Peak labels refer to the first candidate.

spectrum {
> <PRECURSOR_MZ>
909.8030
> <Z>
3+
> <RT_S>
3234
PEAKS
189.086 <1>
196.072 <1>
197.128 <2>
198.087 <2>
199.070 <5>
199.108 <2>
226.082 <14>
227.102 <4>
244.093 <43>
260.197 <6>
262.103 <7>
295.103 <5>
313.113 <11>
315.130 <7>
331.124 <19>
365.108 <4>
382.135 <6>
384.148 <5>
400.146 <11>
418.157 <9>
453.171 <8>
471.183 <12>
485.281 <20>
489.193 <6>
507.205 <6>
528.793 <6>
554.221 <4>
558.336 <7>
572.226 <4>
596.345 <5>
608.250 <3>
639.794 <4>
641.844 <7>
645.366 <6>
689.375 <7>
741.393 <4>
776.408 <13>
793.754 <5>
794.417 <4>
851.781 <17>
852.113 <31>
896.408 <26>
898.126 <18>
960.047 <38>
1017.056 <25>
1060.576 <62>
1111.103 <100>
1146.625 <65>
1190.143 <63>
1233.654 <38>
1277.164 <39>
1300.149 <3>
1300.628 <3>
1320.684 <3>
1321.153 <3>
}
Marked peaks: 1111.103: y20^2 | 1146.625: y21^2 | 1190.143: y22^2 | 1060.576: y19^2 | 244.093: b3-H2O | 1277.164: y24^2 | 1233.654: y23^2 | 852.113: y24^3 isotope | 1017.056: y18^2 | 331.124: b4-H2O | 851.781: y24^3 | 418.157: b5-H2O | 262.103: b3 | 260.197: y2 | 489.193: b6-H2O | 507.205: b6 | 1320.684: y25^2 | 608.250: b7 | 189.086: internal TS
Peptide: SSSSSATSDTAASTQRPLRNLVSYLK
Reliability: high, 90%
Also possible: nothing close
Modified residues: none
Chemical formula: C113H191N35O43
Monoisotopic mass: 2726.3835 Da
Precursor error: +1.3 ppm
Bond coverage: 9 of 25
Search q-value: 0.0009
Protein's organism: Mus musculus
Stretches of unproven order: D9-Y24, L25-K26

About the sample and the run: Sample species: Mus musculus. Conditions of this sample: material: nuclear extract; extract: GFP-trap immunoprecipitate. Enzymatic digestion was performed using trypsin. MS2 spectra: HCD, acquired on Q Exactive HF-X.